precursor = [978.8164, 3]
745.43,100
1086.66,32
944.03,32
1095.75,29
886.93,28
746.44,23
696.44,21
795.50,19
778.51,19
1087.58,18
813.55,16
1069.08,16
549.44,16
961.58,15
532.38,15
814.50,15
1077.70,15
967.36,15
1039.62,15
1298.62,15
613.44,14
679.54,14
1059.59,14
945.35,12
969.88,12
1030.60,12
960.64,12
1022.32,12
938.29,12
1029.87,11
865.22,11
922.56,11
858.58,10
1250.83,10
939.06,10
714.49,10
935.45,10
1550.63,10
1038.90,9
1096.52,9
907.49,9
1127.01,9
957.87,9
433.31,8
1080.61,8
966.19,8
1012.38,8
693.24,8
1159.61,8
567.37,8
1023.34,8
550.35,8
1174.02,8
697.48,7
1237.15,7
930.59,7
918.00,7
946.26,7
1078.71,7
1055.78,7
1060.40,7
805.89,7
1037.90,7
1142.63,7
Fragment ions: 549.44 y4, 745.43 y6, 858.58 y7, 945.35 y8, 693.24 y12++, 865.22 y15++, 1012.38 y17++, 1127.01 y19++, 1250.83 y21++, 1550.63 b13, 1038.90 b18++, 1095.75 b19++, 944.03 y24-H2O+++, 1086.66 b19-H2O++, 938.29 b16++ or y16++, 1059.59 y9 or b9, 550.35 y4 13C, 746.44 y6 13C, 946.26 y8 13C
Interpretation: STFVTFNDFFTKDPLDNSIPVC[+57.0215]TLR (99%)
Mods: carbamidomethylation on C22 | Calculated monoisotopic mass: 2933.4269 Da | Precursor error: +0.1 ppm | Protein match: Tripartite motif-containing protein 2 (A0A8W8I272) | Residues: 38-62 | Observed mass: 2933.427 Da | Order taken from the database: S1-V4, T5-F6, N7-D8, T11-D13, P14-N17, P20-V21, C22-R25

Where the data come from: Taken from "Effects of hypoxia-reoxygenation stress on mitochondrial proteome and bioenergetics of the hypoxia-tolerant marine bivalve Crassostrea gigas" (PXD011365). The sample material stems from Magallana gigas. Recorded for this sample: material: gill mitochondria; extract: phosphoprotein-enriched mitochondrial proteins. Peptides were generated by digestion with trypsin. Fragment tolerance: 0.5 m/z.